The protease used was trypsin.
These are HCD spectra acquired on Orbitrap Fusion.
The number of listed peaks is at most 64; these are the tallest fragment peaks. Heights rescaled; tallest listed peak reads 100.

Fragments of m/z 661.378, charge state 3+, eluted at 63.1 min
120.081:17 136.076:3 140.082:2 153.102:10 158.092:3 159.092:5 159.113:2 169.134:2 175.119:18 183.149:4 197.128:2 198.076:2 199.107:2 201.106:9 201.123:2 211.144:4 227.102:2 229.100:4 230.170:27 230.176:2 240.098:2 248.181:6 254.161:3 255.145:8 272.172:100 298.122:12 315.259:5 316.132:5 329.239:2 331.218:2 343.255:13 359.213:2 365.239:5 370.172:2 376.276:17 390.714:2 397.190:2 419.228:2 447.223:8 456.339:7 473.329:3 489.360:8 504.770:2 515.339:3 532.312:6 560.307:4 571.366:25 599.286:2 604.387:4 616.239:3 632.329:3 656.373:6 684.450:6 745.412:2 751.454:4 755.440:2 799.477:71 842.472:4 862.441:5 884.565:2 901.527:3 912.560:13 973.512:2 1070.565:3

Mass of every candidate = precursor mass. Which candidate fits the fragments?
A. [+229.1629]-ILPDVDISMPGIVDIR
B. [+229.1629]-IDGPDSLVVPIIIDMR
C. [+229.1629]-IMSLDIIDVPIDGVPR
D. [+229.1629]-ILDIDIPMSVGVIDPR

D
Looking at matched b and y ions, we get 3 for A, 2 for B, 4 for C and 13 for D.

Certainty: 99%
Fragment matches:
272.172 → y2
799.477 → b5
230.170 → cleaved tag
571.366 → b3
175.119 → y1
912.560 → b6
343.255 → b1
298.122 → PMS-H2O internal
201.106 → PM-CO internal
255.145 → y2-NH3
456.339 → b2
656.373 → y6
684.450 → b4
316.132 → PMS internal
315.259 → a1
842.472 → y8
183.149 → IP-CO internal
229.100 → PM internal
211.144 → IP internal
1070.565 → y10
158.092 → y1-NH3
254.161 → y2-H2O
884.565 → a6
973.512 → y9
755.440 → y7
370.172 → y3-NH3